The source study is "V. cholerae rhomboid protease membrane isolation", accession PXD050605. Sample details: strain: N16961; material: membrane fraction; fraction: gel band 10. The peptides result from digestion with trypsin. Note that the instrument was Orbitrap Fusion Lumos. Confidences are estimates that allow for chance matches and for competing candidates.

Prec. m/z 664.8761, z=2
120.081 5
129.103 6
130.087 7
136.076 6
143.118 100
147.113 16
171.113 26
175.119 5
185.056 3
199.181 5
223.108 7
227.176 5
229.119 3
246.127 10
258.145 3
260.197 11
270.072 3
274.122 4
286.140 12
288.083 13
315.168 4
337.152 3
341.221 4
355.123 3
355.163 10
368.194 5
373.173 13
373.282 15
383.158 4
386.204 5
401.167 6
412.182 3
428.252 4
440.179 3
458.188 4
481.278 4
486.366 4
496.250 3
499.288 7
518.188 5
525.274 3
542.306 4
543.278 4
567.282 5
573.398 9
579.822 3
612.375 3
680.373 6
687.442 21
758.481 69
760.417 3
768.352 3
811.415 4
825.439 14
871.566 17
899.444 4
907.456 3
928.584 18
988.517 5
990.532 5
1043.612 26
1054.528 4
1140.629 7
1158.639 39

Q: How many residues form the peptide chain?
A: It contains 13 residues.

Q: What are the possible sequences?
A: GIDN(deam)GIANSILIK
Reliability: 99%

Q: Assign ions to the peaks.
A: {"147.113": "y1 +K", "260.197": "y2 +I", "373.282": "y3 +L", "486.366": "y4 +I", "573.398": "y5 +S", "687.442": "y6 +N", "758.481": "y7 +A", "871.566": "y8 +I", "928.584": "y9 +G", "1043.612": "y10 +N(deam)", "1158.639": "y11 +D", "579.822": "y11^2", "171.113": "b2 +GI", "286.140": "b3 +D", "401.167": "b4 +N(deam)", "458.188": "b5 +G", "129.103": "y1-H2O", "130.087": "y1-NH3", "1140.629": "y11-H2O", "383.158": "b4-H2O", "440.179": "b5-H2O", "143.118": "a2", "258.145": "a3", "373.173": "a4", "199.181": "internal-IL-CO", "227.176": "internal-IL", "229.119": "internal-ID", "288.083": "internal-DN(deam)G", "315.168": "internal-NSI", "386.204": "internal-IANS", "428.252": "internal-NSIL"}

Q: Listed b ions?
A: b2, b3, b4 and b5.

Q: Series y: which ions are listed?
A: y1, y2, y3, y4, y5, y6, y7, y8, y9, y10 and y11.